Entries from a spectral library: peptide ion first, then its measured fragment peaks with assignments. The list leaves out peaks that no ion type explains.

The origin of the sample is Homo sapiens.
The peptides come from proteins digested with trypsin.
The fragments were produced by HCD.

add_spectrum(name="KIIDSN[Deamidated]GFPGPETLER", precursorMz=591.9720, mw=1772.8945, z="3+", moz=[120.081, 127.086, 155.081, 158.092, 175.119, 199.107, 214.191, 215.139, 227.102, 284.123, 304.160, 310.139, 328.149, 355.269, 363.692, 372.697, 375.114, 381.176, 401.208, 417.244, 449.734, 500.281, 518.292, 629.322, 647.333, 654.345, 701.379, 711.365, 726.376, 729.376, 744.386, 783.391, 784.387, 801.408, 848.447, 858.432, 859.430, 876.444, 881.438, 898.461], rel_int=[100, 13, 19, 2, 28, 12, 8, 2, 12, 3, 6, 3, 7, 6, 7, 34, 3, 5, 3, 8, 25, 2, 33, 6, 21, 3, 3, 3, 2, 11, 46, 2, 2, 73, 7, 2, 2, 14, 6, 45], annotation=["immonium F", "int. PG-CO", "int. PG", "y1-NH3", "y1", "int. PE-CO", "a2", "int. TL", "int. PE", "int. GPE", "y2", "int. PET-H2O", "int. PET", "b3", "y6-H2O++", "y6++", "int. DSN[Deamidated]G", "int. PGPE", "y7++", "y3", "y8++", "y4-H2O", "y4", "y5-H2O", "y5", "b6-H2O", "a7", "b7-H2O", "y6-H2O", "b7", "y6", "y7-H2O", "y7-NH3", "y7", "a8", "b8-H2O", "b8-H2O 13C", "b8", "y8-NH3", "y8"])
Match confidence: 99%